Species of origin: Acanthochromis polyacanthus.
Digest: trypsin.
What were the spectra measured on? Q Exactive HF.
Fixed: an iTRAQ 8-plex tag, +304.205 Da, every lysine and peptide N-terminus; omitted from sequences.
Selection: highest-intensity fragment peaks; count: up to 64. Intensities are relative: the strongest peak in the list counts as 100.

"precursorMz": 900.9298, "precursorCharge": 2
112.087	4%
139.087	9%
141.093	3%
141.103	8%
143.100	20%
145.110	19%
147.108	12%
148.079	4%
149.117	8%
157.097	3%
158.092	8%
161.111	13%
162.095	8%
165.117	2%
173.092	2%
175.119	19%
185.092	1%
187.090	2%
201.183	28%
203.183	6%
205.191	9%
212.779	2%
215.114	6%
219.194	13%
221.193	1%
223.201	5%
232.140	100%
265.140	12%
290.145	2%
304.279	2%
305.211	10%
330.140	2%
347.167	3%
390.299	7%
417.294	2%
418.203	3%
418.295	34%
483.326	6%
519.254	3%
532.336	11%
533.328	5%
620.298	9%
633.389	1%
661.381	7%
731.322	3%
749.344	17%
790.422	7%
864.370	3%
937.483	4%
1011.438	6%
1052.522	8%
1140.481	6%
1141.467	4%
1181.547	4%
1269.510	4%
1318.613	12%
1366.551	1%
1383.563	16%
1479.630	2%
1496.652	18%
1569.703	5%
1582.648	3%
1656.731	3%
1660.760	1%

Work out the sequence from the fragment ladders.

The precursor at m/z 900.9298 with charge 2+ has a neutral mass of 1799.845 Da.

y series from the C-terminal end, starting value H2O + H+ (19.018):
y1 175.119: +156.101 = R
y2 232.140: +57.021 = G
y3 347.167: +115.027 = D
y4 418.203: +71.036 = A
y5 519.254: +101.051 = T
y6 620.298: +101.044 = T
y7 749.344: +129.046 = E
y8 864.370: +115.026 = D
y9 1011.438: +147.068 = F
y10 1140.481: +129.043 = E
y11 1269.510: +129.029 = E
y12 1383.563: +114.053 = N
Last y ion to whole peptide (MH+): 417.29 = L/I with the terminal +304.21

b ions: N-terminus first, starting mass one proton (1.007):
b1 418.295: +417.288 = L/I with the terminal +304.21
b2 532.336: +114.041 = N
b3 661.381: +129.045 = E
b4 790.422: +129.041 = E
b5 937.483: +147.061 = F
b6 1052.522: +115.039 = D
b7 1181.547: +129.025 = E
b ion 1569.703: +388.156 = unidentified residues
Step from the final b ion to the whole peptide (MH+ - H2O): 213.14 = a mass that would fit G + R

The matching sequence is LNEEFDETTADGR, which has a calculated mass of 1799.848 Da. Note that the steps do not separate L from I.

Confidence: confident
Identified fragments:
112.087 immonium R-NH3
158.092 y1-NH3
173.092 internal-TA
175.119 y1
215.114 y2-NH3
232.140 y2
305.211 intact tag
330.140 y3-NH3
347.167 y3
390.299 a1
418.203 y4
418.295 b1
519.254 y5
532.336 b2
620.298 y6
633.389 a3
661.381 b3
731.322 y7-H2O
749.344 y7
790.422 b4
864.370 y8
937.483 b5
1011.438 y9
1052.522 b6
1140.481 y10
1181.547 b7
1269.510 y11
1366.551 y12-NH3
1383.563 y12
1569.703 b11